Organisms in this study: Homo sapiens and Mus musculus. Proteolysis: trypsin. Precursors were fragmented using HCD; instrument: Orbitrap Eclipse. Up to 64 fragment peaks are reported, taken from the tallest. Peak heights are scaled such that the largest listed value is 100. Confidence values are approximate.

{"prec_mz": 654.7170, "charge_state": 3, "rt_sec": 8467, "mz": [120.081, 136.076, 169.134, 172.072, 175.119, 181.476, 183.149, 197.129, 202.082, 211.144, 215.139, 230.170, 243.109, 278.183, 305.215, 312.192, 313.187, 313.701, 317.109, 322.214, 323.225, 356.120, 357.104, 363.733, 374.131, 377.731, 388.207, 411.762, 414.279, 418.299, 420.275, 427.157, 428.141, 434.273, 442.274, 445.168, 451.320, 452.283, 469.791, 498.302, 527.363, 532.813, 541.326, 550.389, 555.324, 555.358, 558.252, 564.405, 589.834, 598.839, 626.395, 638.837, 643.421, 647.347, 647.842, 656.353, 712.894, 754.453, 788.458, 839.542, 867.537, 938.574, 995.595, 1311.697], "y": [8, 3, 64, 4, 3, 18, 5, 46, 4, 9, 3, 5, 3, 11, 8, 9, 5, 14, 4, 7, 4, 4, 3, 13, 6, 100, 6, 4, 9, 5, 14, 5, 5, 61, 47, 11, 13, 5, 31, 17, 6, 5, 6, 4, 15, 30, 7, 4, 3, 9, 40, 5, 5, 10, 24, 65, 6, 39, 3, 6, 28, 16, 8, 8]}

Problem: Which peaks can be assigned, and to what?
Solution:
215.139 → y2 +VP
312.192 → y3 +P
442.274 → b1 +[+304.2071]-H
555.358 → b2 +I
278.183 → b2++
626.395 → b3 +A
313.701 → b3++
754.453 → b4 +Q
377.731 → b4++
867.537 → b5 +L
434.273 → b5++
938.574 → b6 +A
469.791 → b6++
995.595 → b7 +G
498.302 → b7++
555.324 → b8++ +N
598.839 → b9++ +S
1311.697 → b10 +D
656.353 → b10++
712.894 → b11++ +L
197.129 → y2-H2O
589.834 → b9-H2O++
647.347 → b10-H2O++
647.842 → b10-NH3++
414.279 → a1
527.363 → a2
839.542 → a5
172.072 → int(GN)
183.149 → int(LP-CO)
202.082 → int(NS)
211.144 → int(LP)
243.109 → int(AGN)
313.187 → int(IAQ)
317.109 → int(NSD)
374.131 → int(GNSD)
305.215 → cleaved tag

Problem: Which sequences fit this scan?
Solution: [+304.2071]-HIAQLAGNSDLILPVP 99%

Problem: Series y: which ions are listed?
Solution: y2 and y3.

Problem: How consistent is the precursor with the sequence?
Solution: By calculation the m/z is 654.7163, which means an error of +1.1 ppm.

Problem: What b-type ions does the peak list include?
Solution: b1, b2, b3, b4, b5, b6, b7, b8, b9, b10 and b11.